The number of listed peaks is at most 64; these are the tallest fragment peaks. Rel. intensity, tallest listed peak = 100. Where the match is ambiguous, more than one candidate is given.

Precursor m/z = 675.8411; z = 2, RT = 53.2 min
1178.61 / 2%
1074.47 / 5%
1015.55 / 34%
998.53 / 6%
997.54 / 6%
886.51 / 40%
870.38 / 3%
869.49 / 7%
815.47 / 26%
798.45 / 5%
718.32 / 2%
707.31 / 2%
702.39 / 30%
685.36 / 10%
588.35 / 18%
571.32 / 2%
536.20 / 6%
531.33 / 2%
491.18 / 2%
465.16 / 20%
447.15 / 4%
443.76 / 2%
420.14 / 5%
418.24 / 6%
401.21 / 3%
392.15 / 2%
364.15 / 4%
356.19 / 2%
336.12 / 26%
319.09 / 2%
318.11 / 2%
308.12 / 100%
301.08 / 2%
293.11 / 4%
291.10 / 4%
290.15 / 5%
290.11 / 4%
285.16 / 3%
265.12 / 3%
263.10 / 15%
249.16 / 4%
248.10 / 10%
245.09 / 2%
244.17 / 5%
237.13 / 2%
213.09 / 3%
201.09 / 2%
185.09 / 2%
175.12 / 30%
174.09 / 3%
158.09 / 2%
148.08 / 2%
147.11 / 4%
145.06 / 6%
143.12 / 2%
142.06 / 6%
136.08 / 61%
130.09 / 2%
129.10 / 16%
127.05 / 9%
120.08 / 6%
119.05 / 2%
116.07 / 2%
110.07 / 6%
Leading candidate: [+57.0215]-DYEALNGLKDR, 75%; D[+57.0215]YEALNGLKDR, 10%
From protein: Chitinase-like protein 4 (Chil4, Q91Z98)
Protein positions: 76-86
Species: Mus musculus
Fragment annotation (best match): 136.08 [immonium Y], 145.06 [a1], 158.09 [y1-NH3], 175.12 [y1], 201.09 [int EA], 265.12 [int YE-CO], 285.16 [int LNG], 290.15 [y2], 293.11 [int YE], 308.12 [a2], 318.11 [b2-H2O], 336.12 [b2], 356.19 [int ALNG], 364.15 [int YEA], 401.21 [y3-NH3], 418.24 [y3], 443.76 [y8++], 447.15 [b3-H2O], 465.16 [b3], 531.33 [y4], 536.20 [b4], 571.32 [y5-NH3], 588.35 [y5], 685.36 [y6-NH3], 702.39 [y6], 798.45 [y7-NH3], 815.47 [y7], 869.49 [y8-NH3], 886.51 [y8], 997.54 [y9-H2O], 998.53 [y9-NH3], 1015.55 [y9], 1178.61 [y10]

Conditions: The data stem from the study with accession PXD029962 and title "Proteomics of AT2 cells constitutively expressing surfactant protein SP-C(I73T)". Species: Mus musculus. Recorded for this sample: strain: C57BL/6J; material: isolated lung alveolar type 2 cells; genotype: Sftpc I73T knock-in (I73T/CreERT). Protease for the digest: trypsin. MS instrument: Q Exactive HF | fragmentation: HCD.